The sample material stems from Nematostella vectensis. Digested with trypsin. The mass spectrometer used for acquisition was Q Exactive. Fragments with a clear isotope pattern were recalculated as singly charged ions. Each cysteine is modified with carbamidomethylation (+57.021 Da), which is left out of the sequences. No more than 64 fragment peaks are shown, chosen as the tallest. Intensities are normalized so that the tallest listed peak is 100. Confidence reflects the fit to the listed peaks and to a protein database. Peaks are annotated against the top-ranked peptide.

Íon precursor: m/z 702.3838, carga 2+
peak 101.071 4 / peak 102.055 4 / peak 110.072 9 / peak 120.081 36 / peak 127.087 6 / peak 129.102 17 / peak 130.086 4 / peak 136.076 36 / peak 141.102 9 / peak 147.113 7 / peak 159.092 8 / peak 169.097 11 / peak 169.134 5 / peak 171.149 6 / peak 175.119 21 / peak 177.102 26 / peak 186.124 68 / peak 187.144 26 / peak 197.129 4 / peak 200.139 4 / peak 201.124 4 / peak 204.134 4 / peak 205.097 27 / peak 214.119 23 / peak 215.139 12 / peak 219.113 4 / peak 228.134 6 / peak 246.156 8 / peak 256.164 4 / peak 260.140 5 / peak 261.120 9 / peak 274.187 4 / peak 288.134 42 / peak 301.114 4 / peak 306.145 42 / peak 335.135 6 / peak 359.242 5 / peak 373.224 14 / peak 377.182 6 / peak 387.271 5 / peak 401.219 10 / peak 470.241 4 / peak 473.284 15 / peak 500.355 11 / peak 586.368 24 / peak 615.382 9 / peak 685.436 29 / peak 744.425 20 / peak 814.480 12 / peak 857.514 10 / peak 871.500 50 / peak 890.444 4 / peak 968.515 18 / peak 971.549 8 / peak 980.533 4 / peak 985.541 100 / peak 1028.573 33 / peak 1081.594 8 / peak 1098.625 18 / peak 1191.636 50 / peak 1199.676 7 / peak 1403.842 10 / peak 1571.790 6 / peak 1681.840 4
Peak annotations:
y1: 175.119
y2: 246.156
y3: 359.242
y4: 473.284
y5: 586.368
y6: 685.436
y7: 814.480
y8: 871.500
y9: 985.541
y10: 1098.625
y11: 1199.676
b2: 205.097
b3: 306.145
y9-NH3: 968.515
y10-NH3: 1081.594
b3-H2O: 288.134
b4-H2O: 401.219
a2: 177.102
internal-TI-CO: 187.144
internal-TI-H2O: 197.129
internal-IN-CO: 200.139
internal-TI: 215.139
internal-IN: 228.134
internal-NGE: 301.114
imm(E): 102.055
imm(F): 120.081
Possible sequences:
- GFTINGEVLNLAR: 0.99
Modifications: none | Theoretical neutral mass: 1402.7569 Da | Bonds covered: 11 of 12 | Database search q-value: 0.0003 | Observed mass: 1402.753 Da